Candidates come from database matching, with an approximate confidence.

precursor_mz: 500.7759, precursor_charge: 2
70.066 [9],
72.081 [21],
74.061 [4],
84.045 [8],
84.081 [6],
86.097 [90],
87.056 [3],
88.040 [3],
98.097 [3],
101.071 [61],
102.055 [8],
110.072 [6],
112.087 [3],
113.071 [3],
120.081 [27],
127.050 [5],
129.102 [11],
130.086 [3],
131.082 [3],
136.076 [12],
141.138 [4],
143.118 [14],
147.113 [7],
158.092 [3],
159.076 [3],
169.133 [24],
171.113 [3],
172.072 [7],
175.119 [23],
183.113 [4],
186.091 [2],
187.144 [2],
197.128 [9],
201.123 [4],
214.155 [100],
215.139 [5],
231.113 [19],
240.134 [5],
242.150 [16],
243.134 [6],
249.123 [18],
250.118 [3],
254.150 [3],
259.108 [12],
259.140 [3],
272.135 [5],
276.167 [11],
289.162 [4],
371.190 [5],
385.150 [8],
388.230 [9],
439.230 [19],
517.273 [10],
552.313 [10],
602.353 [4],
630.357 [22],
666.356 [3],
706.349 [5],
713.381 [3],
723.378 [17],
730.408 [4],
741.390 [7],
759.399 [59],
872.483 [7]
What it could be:
1. (+57.02)-AIELEVNR (confidence 85%)
Mods: carbamidomethylation on the N-terminus; Chemical formula: C42H73N13O15; Bond coverage: 7 of 7; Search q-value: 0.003; Protein: Serine hydroxymethyltransferase (glyA, A3DEB1); Location: 17-24; Measured neutral mass: 999.537 Da; Order not shown by the fragments: none
Identified fragments: {"a2": 214.16, "imm. L/I": 86.10, "a1": 101.07, "y6": 759.40, "y1": 175.12, "y5": 630.36, "imm. V": 72.08, "b2": 242.15, "y4": 517.27, "y3": 388.23, "imm. E-H2O": 84.05, "imm. E": 102.06, "y7": 872.48, "y6-H2O": 741.39, "int IE": 243.13, "y2-NH3": 272.14, "int IE-CO": 215.14, "b3": 371.19, "y2": 289.16, "imm. N": 87.06, "imm. R-NH3": 112.09, "y1-NH3": 158.09, "y4 2+": 259.14}

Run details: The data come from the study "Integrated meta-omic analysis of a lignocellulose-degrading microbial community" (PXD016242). Experimental condition: organism: SEM1b microbial consortium (Ruminiclostridium thermocellum, Coprothermobacter proteolyticus, Methanothermobacter thermautotrophicus and others); material: cells from culture; medium: spruce cellulose medium; time: 23 h. Digest: trypsin. Instrument: Q Exactive (fragmentation by HCD).